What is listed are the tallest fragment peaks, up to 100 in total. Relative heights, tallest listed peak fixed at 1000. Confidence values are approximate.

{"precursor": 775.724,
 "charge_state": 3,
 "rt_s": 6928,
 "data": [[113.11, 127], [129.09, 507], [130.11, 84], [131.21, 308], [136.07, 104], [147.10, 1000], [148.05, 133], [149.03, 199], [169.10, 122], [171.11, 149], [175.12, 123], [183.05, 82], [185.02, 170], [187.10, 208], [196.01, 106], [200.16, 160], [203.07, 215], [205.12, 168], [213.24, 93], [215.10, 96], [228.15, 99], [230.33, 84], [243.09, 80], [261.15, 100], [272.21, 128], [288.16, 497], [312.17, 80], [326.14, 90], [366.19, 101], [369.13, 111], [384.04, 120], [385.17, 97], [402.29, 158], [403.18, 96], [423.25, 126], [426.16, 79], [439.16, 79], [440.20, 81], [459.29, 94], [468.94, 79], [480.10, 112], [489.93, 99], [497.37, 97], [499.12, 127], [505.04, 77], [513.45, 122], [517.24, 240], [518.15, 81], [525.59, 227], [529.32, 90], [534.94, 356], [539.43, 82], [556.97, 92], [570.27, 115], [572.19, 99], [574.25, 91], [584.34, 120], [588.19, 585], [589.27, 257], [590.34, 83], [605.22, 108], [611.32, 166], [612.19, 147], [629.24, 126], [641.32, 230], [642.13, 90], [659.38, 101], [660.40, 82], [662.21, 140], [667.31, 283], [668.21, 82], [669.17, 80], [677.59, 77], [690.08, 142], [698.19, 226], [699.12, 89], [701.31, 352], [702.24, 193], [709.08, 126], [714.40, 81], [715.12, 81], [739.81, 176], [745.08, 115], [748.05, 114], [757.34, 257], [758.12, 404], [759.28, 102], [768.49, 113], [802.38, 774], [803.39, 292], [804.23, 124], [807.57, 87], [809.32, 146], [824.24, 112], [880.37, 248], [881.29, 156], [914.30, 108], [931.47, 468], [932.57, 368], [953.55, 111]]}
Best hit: N[Deamidated]GTKPPLDEDVNLETIANDLR (almost certain, 98%)
Modified residues: deamidation on N1 | Calculated monoisotopic mass: 2324.1496 Da | Intensity explained: 29% | Precursor neutral mass: 2324.150 Da
Peak annotations: 175.12 = y1; 288.16 = y2; 403.18 = y3; 517.24 = y4; 518.15 = y4 iso1; 534.94 = b10^2; 570.27 = y5-H2O; 584.34 = b11^2; 588.19 = y5; 589.27 = y5 iso1; 629.24 = y11^2; 641.32 = b12^2; 701.31 = y6; 702.24 = y6 iso1; 802.38 = y7; 803.39 = y7 iso1; 931.47 = y8

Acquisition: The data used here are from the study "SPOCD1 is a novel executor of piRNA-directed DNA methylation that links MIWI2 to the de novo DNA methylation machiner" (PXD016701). The material is from Mus musculus. Sample details: material: foetal testis; time: embryonic day 16.5; genotype: wild type; treatment: benzonase; extract: anti-HA immunoprecipitation. The protein sample was treated with trypsin for digestion. The mass spectrometer used was Orbitrap Fusion Lumos, with HCD as the fragmentation method. Fragments were measured at unit resolution, so match them within 0.5 m/z.